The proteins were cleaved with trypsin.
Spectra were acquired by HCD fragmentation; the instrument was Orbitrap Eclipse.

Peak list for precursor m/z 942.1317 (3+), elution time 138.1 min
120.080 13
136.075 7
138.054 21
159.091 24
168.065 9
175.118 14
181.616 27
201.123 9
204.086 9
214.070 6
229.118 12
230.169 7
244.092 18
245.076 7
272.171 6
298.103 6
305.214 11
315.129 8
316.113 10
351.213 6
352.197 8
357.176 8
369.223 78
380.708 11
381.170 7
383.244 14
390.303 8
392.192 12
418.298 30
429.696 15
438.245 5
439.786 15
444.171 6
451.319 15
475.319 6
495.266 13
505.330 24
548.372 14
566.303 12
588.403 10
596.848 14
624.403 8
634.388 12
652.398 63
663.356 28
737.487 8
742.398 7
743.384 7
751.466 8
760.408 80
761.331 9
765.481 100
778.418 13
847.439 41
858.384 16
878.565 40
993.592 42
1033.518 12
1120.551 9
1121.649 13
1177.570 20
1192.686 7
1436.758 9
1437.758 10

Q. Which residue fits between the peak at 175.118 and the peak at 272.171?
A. Difference 97.053, in line with proline (P) (residue mass 97.053).

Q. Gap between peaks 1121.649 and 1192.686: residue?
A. Gap of 71.037 observed, consistent with residue mass 71.037 for alanine (A).

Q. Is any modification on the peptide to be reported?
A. Yes. On the peptide: a TMTpro tag on the N-terminus and phosphorylation on S20.

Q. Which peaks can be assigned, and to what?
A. y1 +R at 175.12, y2 +P at 272.17, y3 +P at 369.22, y7 at 761.33, y7 2+ at 381.17, y8 +P at 858.38, y8 2+ at 429.70, b1 +[TMTpro]-L at 418.30, b2 +S at 505.33, b3 +F at 652.40, b4 +L at 765.48, b5 +L at 878.57, b6 +D at 993.59, b7 +Q at 1121.65, b8 +A at 1192.69, b10 +ED at 1436.76, y3-H2O at 351.21, y3-NH3 at 352.20, y4-H3PO4 at 438.25, y5-H3PO4 at 495.27, y6-H3PO4 at 566.30, y7-H3PO4 at 663.36, y8-H3PO4 at 760.41, y8-H3PO4 2+ at 380.71, y9-H3PO4 at 847.44, y10-H3PO4 at 1033.52, y11-H3PO4 at 1120.55, y12-H3PO4 at 1177.57, b3-H2O at 634.39, a1 at 390.30, a3 at 624.40, a4 at 737.49, int LD-CO at 201.12, int LD at 229.12, int DQ at 244.09, int ED at 245.08, int AED-H2O at 298.10, int DQA at 315.13, int AED at 316.11, int LDQ at 357.18, int DQAE at 444.17, Imm-F at 120.08, Imm-W at 159.09, intact tag at 305.21, b10 isotope at 1437.76

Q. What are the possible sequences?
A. [TMTpro]-LSFLLDQAEDLGSWSPPAGS[Phospho]PPR
Reliability: 0.99

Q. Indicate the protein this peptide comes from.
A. Proline and serine-rich protein 3 (PROSER3, Q2NL68), residues 440 to 462.

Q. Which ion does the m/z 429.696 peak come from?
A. That peak, m/z 429.696, is y8 2+: the last 8 residues (PPAGSPPR), charge 2+.

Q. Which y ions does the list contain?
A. y1, y2, y3, y7 and y8.

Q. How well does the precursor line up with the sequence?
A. The theoretical m/z is 942.1341, which gives an error of -2.6 ppm.